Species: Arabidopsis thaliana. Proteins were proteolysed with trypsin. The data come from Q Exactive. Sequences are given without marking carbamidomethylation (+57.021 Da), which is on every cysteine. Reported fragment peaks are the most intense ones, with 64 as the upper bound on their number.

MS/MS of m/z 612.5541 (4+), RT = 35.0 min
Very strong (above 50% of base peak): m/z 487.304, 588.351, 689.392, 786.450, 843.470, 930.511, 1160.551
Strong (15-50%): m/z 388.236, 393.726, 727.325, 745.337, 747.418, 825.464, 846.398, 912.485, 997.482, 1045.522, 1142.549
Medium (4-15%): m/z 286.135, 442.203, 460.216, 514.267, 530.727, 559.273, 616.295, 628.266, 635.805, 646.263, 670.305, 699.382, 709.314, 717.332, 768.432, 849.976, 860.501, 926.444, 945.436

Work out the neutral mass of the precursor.
Computed: 2446.187 Da. Method: (m/z − 1.00728) × 4.

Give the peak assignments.
388.24: y(3)
487.30: y(4)
588.35: y(5)
689.39: y(6)
786.45: y(7)
393.73: y(7)++
843.47: y(8)
930.51: y(9)
1045.52: y(10)
1160.55: y(11)
646.26: b(7)
745.34: b(8)
945.44: b(10)
768.43: y(7)-H2O
825.46: y(8)-H2O
912.49: y(9)-H2O
514.27: y(10)-H2O++
1142.55: y(11)-H2O
635.81: y(12)-H2O++
628.27: b(7)-H2O
727.33: b(8)-H2O

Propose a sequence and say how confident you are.
#1 GTSDVEGVVTLTQDDSGPTTVNVR (near certain)

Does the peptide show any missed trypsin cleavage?
No site was missed.

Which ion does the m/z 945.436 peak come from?
The m/z 945.436 peak is b(10), meaning the first 10 residues (GTSDVEGVVT), charge 1+.

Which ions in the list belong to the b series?
b7, b8 and b10.